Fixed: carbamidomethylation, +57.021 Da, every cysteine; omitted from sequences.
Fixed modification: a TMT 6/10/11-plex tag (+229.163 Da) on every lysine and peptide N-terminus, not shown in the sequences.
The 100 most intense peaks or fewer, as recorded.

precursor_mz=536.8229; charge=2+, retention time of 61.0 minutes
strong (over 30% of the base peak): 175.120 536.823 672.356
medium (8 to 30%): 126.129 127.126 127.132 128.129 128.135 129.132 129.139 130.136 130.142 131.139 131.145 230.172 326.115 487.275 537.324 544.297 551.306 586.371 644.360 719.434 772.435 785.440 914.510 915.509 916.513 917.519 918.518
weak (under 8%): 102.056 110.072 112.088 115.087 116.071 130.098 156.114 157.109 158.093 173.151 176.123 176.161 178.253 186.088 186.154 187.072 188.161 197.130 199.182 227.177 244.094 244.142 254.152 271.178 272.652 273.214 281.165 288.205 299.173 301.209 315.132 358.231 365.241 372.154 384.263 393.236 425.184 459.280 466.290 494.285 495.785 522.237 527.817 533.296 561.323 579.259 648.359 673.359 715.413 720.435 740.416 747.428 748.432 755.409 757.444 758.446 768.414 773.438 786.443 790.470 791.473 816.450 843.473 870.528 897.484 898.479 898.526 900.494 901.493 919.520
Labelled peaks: Imm-E (102.056), Imm-R-NH3 (112.088), reporter (126.129), reporter (127.126), reporter (127.132), reporter (128.129), reporter (128.135), reporter (129.132), reporter (129.139), reporter (130.136), reporter (130.142), reporter (131.139), reporter (131.145), y1-H2O (157.109), y1-NH3 (158.093), y1 (175.120), y1 iso1 (176.123), GQ internal (186.088), GE internal (187.072), IL-CO internal (199.182), IL internal (227.177), whole tag (230.172), GEG internal (244.094), y2-NH3 (271.178), a1 (273.214), y2 (288.205), GQI internal (299.173), b1 (301.209), EGQ internal (315.132), b2 (358.231), GEGQ internal (372.154), y3-NH3 (384.263), a3 (459.280), b3 (487.275), prec-H2O++ (527.817), prec++ (536.823), prec++ iso1 (537.324), b4 (544.297), y5 (586.371), a5 (644.360), b5 (672.356), b5 iso1 (673.359), y6 (715.413), y7-NH3 (755.409), a6 (757.444), a6 iso1 (758.446), b6-NH3 (768.414), y7 (772.435), y7 iso1 (773.438), b6 (785.440), b6 iso1 (786.443), a7 (870.528), b7 (898.526)
Hits:
1. AGEGQILR (firm, 99%)
Calculated mass: 1071.6239 Da
Error: +6.8 ppm
Source protein: Transcriptional regulator, XRE family (Dhaf_3128, B8G090)
Residues: 2-9
Neutral mass: 1071.631 Da

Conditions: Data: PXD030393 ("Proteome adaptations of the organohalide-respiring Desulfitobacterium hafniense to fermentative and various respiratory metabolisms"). Taxonomy: Desulfitobacterium hafniense DCB-2. Sample details: strain: DCB-2; material: cells; extract: OFF-Gel peptide fraction; fraction: 08. Protein cleavage by trypsin. Fragment spectra were generated by HCD and measured on Orbitrap Fusion Lumos.